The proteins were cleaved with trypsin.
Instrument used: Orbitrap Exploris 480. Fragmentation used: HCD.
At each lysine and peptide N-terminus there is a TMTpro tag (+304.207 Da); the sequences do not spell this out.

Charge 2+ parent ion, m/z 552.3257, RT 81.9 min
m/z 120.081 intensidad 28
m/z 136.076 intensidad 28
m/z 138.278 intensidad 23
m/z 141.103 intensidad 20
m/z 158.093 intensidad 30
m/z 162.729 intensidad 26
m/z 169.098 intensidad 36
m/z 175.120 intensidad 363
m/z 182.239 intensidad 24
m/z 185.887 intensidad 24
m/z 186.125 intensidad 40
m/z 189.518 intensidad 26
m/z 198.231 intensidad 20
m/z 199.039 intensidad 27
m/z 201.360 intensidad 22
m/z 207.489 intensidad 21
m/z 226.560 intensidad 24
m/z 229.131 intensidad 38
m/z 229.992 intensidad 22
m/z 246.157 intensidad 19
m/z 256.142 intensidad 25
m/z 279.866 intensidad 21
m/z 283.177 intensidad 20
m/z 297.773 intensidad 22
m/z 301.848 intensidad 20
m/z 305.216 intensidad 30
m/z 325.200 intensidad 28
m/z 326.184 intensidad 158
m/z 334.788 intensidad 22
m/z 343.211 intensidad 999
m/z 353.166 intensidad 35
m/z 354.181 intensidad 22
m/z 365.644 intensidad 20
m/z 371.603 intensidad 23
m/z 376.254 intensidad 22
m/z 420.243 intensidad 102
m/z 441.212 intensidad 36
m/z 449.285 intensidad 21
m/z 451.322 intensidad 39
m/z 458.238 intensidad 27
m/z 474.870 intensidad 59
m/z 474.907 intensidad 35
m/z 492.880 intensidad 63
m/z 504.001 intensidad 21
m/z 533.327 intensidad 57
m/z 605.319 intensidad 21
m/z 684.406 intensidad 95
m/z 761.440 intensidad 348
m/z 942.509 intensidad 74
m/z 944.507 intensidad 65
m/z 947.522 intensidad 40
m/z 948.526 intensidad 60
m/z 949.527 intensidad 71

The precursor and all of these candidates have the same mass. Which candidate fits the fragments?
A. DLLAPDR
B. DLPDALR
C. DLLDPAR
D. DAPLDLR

Option C.

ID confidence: high
Fragment matches: 141.103 (internal PA-CO), 158.093 (y_1-NH3), 169.098 (internal PA), 175.120 (y_1), 229.131 (y_2-NH3), 246.157 (y_2), 305.216 (whole tag), 325.200 (y_3-H2O), 326.184 (y_3-NH3), 343.211 (y_3), 420.243 (b_1), 441.212 (y_4-NH3), 458.238 (y_4), 533.327 (b_2), 684.406 (y_6), 761.440 (b_4)